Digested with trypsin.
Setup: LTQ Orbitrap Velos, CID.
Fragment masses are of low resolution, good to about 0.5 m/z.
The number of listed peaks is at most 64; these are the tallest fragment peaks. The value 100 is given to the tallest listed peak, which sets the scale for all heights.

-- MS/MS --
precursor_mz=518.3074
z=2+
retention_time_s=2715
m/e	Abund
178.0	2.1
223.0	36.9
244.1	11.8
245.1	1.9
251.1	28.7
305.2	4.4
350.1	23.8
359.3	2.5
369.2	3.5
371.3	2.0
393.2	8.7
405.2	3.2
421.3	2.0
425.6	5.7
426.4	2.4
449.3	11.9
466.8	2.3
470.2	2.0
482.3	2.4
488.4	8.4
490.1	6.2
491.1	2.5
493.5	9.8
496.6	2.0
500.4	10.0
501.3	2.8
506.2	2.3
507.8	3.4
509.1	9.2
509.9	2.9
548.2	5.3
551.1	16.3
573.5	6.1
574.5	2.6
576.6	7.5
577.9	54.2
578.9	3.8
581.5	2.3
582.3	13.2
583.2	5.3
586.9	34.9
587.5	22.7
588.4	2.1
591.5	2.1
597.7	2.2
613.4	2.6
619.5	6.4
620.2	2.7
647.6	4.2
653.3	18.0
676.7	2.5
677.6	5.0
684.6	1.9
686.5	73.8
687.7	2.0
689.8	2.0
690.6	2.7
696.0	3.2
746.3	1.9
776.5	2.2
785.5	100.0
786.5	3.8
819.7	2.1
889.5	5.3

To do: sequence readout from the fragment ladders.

The neutral mass is 1034.600 Da for the 2+ precursor at m/z 518.3074.

With water plus a proton (19.018) as the starting point, the y ladder from the C-terminus reads:
y 359.3: +340.3 = a gap that this step does not resolve
y 488.4: +129.1 = E
y 587.5: +99.1 = V
y 686.5: +99.0 = V
y 785.5: +99.0 = V
Last y ion to MH+: 250.1 = a gap that could be C + F, or C + M(+15.99), or H + L/I, or S + Y

b ions in order from the N-terminus, measured from a proton (1.007):
b2 251.1: +250.1 = a gap that could be C + F, or C + M(+15.99), or H + L/I, or S + Y
b3 350.1: +99.0 = V
b4 449.3: +99.2 = V
b 776.5: +327.2 = a gap that this step does not resolve
b 889.5: +113.0 = L/I
The gap from the last b ion to the whole peptide (MH+, less water) is 128.1, which corresponds to K/Q

From b 776.5, y 359.3 and the neutral mass: 99.2 = V

Partial sequence: <250.1>VVVEVL(K/Q). L stands for leucine or isoleucine, which have the same mass.

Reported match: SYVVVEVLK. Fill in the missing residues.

250.1 = SY (calculated 250.095)
Total: 1034.601 Da calculated, 1034.600 Da from the precursor.

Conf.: very strong, 99%
Ions assigned: 223.0: a2; 251.1: b2; 350.1: b3; 359.3: y3; 393.2: y7^2; 449.3: b4; 488.4: y4; 509.1: prec-H2O^2; 587.5: y5; 588.4: y5 M+1; 686.5: y6; 687.7: y6 M+1; 776.5: b7; 785.5: y7; 786.5: y7 M+1; 889.5: b8